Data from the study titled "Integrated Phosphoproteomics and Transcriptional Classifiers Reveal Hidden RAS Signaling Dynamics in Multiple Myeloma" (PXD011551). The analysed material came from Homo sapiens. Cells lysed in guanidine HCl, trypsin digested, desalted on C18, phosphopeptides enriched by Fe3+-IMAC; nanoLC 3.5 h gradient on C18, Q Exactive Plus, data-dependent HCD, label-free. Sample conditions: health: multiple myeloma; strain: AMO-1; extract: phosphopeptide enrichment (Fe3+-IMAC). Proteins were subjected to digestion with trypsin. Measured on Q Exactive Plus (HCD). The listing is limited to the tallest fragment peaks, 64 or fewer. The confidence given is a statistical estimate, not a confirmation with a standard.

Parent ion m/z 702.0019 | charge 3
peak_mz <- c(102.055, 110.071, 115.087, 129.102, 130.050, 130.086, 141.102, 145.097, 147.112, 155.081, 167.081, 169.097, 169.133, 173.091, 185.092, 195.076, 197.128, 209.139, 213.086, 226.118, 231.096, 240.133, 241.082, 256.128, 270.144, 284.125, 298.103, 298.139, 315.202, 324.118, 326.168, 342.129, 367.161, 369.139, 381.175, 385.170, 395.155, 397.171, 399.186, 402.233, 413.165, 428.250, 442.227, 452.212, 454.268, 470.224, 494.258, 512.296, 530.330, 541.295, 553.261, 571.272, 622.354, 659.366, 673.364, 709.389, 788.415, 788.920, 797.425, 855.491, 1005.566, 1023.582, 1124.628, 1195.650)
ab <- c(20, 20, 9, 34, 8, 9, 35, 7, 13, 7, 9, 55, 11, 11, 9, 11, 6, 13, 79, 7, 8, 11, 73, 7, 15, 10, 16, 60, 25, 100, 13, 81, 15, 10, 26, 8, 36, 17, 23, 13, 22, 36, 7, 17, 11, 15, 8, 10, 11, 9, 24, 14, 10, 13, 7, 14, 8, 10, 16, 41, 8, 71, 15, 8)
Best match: (+42.01)-S(+79.97)ETAPAETATPAPVEKSPAK
P(correct): 55%
Other contenders: (+42.01)-SET(+79.97)APAETATPAPVEKSPAK 45%
From protein: Histone H1.5 (H1-5, P16401); Taxon: Homo sapiens; Measured neutral mass: 2102.984 Da
Matched peaks for the leading candidate: immonium E 102.055, y1-18 129.102, y1-17 130.086, y1 147.112, internal APA 240.133, b2-98 241.082, internal SPA 256.128, internal TAP 270.144, internal PAE 298.139, y3 315.202, internal PVE 326.168, b3-98 342.129, internal ETAP 399.186, y4 402.233, b4-98 413.165, y8^2 428.250, internal EKSP 442.227, internal PVEK 454.268, internal PAETA 470.224, internal PAPVE 494.258, y10^2 512.296, y5 530.330, internal PVEKS 541.295, internal PAETAT 571.272, internal PAPVEK 622.354, y6 659.366, y16-18^2 788.415, y16-17^2 788.920, y16^2 797.425, y8 855.491, y10-18 1005.566, y10 1023.582, y11 1124.628